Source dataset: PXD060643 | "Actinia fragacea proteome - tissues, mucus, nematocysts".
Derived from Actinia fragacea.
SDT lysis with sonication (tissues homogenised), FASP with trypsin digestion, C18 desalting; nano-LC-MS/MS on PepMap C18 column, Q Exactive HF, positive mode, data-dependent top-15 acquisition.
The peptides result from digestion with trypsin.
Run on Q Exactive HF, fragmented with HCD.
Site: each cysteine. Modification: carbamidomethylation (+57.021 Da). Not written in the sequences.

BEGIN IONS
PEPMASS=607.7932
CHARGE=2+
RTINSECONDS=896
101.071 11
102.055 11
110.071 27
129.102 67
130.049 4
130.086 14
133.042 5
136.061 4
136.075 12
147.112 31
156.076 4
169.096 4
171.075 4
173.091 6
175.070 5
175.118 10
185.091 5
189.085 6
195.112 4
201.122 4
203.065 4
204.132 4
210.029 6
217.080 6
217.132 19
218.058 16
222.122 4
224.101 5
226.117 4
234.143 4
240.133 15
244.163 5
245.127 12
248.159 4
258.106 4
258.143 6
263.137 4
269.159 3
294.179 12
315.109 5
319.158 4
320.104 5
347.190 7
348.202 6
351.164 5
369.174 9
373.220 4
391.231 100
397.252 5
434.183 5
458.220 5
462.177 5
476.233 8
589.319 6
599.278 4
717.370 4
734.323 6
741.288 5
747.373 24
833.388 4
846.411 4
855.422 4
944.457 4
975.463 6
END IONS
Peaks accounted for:
147.112: y1
347.190: y3
476.233: y4
589.319: y5
717.370: y6
846.411: y7
975.463: y8
240.133: b2
369.174: b3
129.102: y1-H2O
130.086: y1-NH3
258.143: y2-H2O
458.220: y4-H2O
222.122: b2-H2O
351.164: b3-H2O
599.278: precursor-NH3 2+
101.071: Q immonium
102.055: E immonium
Matches:
1) (pyro)-QKEEQIEAEK - 90%
Chemical formula: C51H83N13O21
Theoretical neutral mass: 1213.5826 Da
Error: -8.9 ppm
Share of listed intensity explained: 35%
Cleavages seen: 7 of 9
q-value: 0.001
Precursor neutral mass: 1213.572 Da